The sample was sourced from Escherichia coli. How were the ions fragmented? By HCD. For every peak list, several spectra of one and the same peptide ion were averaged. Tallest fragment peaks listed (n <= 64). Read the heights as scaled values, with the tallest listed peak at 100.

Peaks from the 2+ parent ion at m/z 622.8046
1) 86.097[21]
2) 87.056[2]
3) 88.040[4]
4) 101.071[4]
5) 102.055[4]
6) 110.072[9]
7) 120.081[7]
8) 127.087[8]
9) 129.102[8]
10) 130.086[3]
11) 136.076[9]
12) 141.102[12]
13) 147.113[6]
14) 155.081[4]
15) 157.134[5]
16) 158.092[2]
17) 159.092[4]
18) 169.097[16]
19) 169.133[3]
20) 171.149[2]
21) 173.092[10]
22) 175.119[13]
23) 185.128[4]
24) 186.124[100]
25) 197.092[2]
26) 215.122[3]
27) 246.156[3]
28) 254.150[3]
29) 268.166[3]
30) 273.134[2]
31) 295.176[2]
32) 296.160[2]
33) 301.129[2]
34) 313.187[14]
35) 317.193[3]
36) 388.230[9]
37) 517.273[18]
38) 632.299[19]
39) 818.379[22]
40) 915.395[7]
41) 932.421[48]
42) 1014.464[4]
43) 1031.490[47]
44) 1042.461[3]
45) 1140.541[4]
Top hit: NVVNWDEAAAR
Est. probability: 99%
Competing matches: nothing close
Backbone bonds with an ion: 9 of 10; Protein: Superoxide dismutase [Mn] (sodA, P00448); Protein positions: 191-201; Taxon: Escherichia coli; Order taken from the database: N1-V2
Peak labels: 175.119 -> y1 +R, 246.156 -> y2 +A, 317.193 -> y3 +A, 388.230 -> y4 +A, 517.273 -> y5 +E, 632.299 -> y6 +D, 818.379 -> y7 +W, 932.421 -> y8 +N, 1031.490 -> y9 +V, 313.187 -> b3 +NVV, 158.092 -> y1-NH3, 915.395 -> y8-NH3, 1014.464 -> y9-NH3, 197.092 -> b2-NH3, 295.176 -> b3-H2O, 296.160 -> b3-NH3, 87.056 -> a1, 186.124 -> a2, 273.134 -> int NW-CO, 301.129 -> int NW, 88.040 -> Imm-D, 102.055 -> Imm-E, 159.092 -> Imm-W